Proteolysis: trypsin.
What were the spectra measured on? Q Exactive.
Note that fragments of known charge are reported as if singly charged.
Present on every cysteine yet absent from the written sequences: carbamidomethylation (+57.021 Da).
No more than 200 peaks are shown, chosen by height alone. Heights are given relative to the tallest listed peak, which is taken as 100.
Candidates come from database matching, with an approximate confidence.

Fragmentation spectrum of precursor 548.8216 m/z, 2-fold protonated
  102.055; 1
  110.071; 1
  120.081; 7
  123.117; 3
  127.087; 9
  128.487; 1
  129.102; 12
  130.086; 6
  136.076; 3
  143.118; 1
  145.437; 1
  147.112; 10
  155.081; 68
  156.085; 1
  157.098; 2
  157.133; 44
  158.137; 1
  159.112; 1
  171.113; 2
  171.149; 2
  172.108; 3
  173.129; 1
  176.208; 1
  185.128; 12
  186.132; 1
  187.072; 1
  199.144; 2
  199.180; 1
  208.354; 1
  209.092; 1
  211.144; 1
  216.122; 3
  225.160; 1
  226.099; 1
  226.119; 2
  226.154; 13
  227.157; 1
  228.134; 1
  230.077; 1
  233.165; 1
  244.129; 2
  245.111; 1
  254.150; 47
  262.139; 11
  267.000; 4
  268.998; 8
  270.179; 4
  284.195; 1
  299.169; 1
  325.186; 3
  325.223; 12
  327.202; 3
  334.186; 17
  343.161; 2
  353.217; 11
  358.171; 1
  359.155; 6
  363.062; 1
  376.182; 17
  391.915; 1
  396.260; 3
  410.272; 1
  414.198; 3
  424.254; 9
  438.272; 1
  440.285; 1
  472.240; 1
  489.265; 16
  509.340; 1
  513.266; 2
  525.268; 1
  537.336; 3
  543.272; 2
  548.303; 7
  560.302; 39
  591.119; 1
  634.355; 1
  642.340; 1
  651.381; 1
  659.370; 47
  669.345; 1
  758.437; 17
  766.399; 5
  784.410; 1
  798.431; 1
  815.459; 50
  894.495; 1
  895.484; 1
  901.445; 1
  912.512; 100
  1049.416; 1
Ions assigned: {"147.112": "y_1 +K", "262.139": "y_2 +D", "376.182": "y_3 +N", "489.265": "y_4 +L", "560.302": "y_5 +A", "659.370": "y_6 +V", "758.437": "y_7 +V", "815.459": "y_8 +G", "912.512": "y_9 +P", "185.128": "b_2 +AL", "438.272": "b_5 +PGV", "537.336": "b_6 +V", "129.102": "y_1-H2O", "130.086": "y_1-NH3", "244.129": "y_2-H2O", "245.111": "y_2-NH3", "358.171": "y_3-H2O", "359.155": "y_3-NH3", "472.240": "y_4-NH3", "543.272": "y_5-NH3", "642.340": "y_6-NH3", "798.431": "y_8-NH3", "894.495": "y_9-H2O", "895.484": "y_9-NH3", "157.133": "a_2", "410.272": "a_5", "509.340": "a_6", "127.087": "PG-CO internal", "143.118": "VA-CO internal", "155.081": "PG internal", "157.098": "GV internal", "171.113": "VA internal", "171.149": "VV-CO internal", "199.144": "VV internal", "211.144": "LP internal", "228.134": "LN internal", "230.077": "ND internal", "254.150": "PGV internal", "270.179": "VVA internal", "284.195": "VAL internal", "299.169": "ALN internal", "327.202": "GVVA internal", "343.161": "LND internal", "353.217": "PGVV internal", "414.198": "ALND internal", "424.254": "PGVVA internal", "156.085": "PG internal isotope", "158.137": "a_2 isotope", "186.132": "b_2 isotope"}
Top hit: ALPGVVALNDK (almost certain, 99%)
Mods: none | Chemical formula: C49H85N13O15 | Calculated mass: 1095.6288 Da | Matched intensity: 84% | Cleavages seen: 9 of 10 | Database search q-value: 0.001 | Measured neutral mass: 1095.629 Da | Stretches of unproven order: A1-L2